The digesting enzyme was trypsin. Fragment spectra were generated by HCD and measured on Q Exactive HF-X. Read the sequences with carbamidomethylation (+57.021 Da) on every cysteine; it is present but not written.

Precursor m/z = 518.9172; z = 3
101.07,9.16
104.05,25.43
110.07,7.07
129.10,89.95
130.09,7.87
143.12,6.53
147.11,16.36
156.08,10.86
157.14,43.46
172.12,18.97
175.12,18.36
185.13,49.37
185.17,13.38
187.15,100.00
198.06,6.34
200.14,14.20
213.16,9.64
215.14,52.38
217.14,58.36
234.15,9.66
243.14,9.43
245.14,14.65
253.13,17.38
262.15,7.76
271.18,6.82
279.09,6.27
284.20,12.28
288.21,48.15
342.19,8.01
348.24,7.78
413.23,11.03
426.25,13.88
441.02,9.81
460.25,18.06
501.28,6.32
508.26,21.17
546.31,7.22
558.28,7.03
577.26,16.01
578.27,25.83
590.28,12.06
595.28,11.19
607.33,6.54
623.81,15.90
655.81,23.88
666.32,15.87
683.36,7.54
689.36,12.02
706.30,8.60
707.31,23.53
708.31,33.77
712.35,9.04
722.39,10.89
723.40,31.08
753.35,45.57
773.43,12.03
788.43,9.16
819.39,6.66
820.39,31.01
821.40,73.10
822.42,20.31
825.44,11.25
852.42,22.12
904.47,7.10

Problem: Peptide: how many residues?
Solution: 13 amino acid residues.

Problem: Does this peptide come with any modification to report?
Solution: Yes. Reportable: oxidation on M4.

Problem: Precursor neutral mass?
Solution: 1553.730 Da, from (m/z − 1.00728) × 3.

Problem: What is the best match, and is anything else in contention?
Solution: MLMM(ox)QMGQKPSEK
Estimated confidence: strong
Runners-up: MLMMQM(ox)GQKPSEK [very weak]

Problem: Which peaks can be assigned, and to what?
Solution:
101.07	Imm-Q
104.05	Imm-M
129.10	y1-H2O
130.09	y1-NH3
147.11	y1
217.14	a2
245.14	b2
460.25	y4
508.26	y9-NH3++
558.28	y10-CH4SO++
590.28	y10++
623.81	y11-CH4SO++
655.81	y11++
712.35	y12++
773.43	y7
904.47	y8
Looks chimeric with: ALVSAAEM(ox)TK (2+, m/z 518.78): b2 185.13, b3 284.20, y5 595.28, y7 753.35, y8 852.42